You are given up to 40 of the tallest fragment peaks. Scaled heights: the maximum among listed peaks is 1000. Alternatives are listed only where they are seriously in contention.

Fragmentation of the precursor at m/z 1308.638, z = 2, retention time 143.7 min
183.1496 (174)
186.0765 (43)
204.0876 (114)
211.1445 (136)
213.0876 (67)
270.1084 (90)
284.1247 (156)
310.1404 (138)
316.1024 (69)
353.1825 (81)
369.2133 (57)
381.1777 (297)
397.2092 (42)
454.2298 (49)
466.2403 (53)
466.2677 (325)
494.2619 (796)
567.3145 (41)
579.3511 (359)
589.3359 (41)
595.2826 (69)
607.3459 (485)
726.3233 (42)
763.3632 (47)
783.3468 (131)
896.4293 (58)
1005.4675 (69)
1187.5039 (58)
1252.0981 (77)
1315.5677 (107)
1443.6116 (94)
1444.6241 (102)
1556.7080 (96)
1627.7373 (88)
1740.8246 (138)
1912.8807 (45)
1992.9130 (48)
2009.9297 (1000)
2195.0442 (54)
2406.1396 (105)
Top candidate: LPPDAIPGDLALQQC(cam)MLGMEFSGR (secure)
Modified residues: carbamidomethylation on C15
Elemental formula: C113H182N30O35S3
Calculated monoisotopic mass: 2615.2546 Da
Share of listed intensity explained: 92%
Backbone bonds with an ion: 16 of 23
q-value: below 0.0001
Stretches of unproven order: P3-A5, G8-D9, C15-M16, F21-R24
Peaks accounted for: y4 466.2403, y5 595.2826, y6 726.3233, y7 783.3468, y8 896.4293, y10 1187.5039, y11 1315.5677, y12 1443.6116, y13 1556.7080, y14 1627.7373, y15 1740.8246, y17 1912.8807, y18 2009.9297, y18++ 1005.4675, y22 2406.1396, y23++ 1252.0981, b2 211.1445, b5 494.2619, b6 607.3459, y18-NH3 1992.9130, b6-H2O 589.3359, a2 183.1496, a5 466.2677, a6 579.3511, internal-PD 213.0876, internal-PGD 270.1084, internal-PDA 284.1247, internal-PPD 310.1404, internal-PPDA 381.1777, internal-PDAI 397.2092, internal-PGDLA 454.2298, internal-PGDLAL 567.3145, y12 M+1 1444.6241

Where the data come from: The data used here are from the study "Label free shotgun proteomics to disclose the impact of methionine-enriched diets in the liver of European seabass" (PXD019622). The sample originates from Dicentrarchus labrax. The sample: material: liver; time: 85 days of feeding. Cleaved with trypsin. Run on Q Exactive.